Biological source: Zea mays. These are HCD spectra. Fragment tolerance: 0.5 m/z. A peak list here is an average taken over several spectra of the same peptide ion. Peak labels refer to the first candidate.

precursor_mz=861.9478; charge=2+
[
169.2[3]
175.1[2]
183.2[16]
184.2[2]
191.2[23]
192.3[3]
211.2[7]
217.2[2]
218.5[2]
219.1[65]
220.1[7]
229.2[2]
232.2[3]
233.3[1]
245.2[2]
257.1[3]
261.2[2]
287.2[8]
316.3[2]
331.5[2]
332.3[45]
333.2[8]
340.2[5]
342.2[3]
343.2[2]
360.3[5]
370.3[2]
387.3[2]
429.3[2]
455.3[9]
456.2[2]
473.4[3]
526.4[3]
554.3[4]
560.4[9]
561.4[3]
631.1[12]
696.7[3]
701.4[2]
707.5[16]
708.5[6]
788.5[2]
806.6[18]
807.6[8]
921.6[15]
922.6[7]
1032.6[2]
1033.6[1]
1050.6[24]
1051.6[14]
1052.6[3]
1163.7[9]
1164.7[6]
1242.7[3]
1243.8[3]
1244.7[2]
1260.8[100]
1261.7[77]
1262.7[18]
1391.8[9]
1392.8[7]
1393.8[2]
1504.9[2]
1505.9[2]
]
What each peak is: 232.2 y(2) +GR | 360.3 y(3) +Q | 473.4 y(4) +I | 707.5 y(6) +FS | 806.6 y(7) +V | 921.6 y(8) +D | 1050.6 y(9) +E | 1260.8 y(11) +PI | 631.1 y(11)(2+) | 1391.8 y(12) +M | 696.7 y(12)(2+) | 219.1 b(2) +AF | 332.3 b(3) +L | 342.2 y(3)-H2O | 455.3 y(4)-H2O | 1032.6 y(9)-H2O | 1242.7 y(11)-H2O | 1243.8 y(11)-NH3 | 191.2 a(2) | 560.4 b(5) or y(5) | 1163.7 y(10) or b(10) | 456.2 y(4)-H2O M+1 | 708.5 y(6) M+1 | 807.6 y(7) M+1 | 922.6 y(8) M+1 | 1051.6 y(9) M+1 | 1244.7 y(11)-NH3 M+1 | 1261.7 y(11) M+1 | 1392.8 y(12) M+1
ID: AFLMPIEDVFSIQGR
Match probability: 99%
Share of listed intensity explained: 79%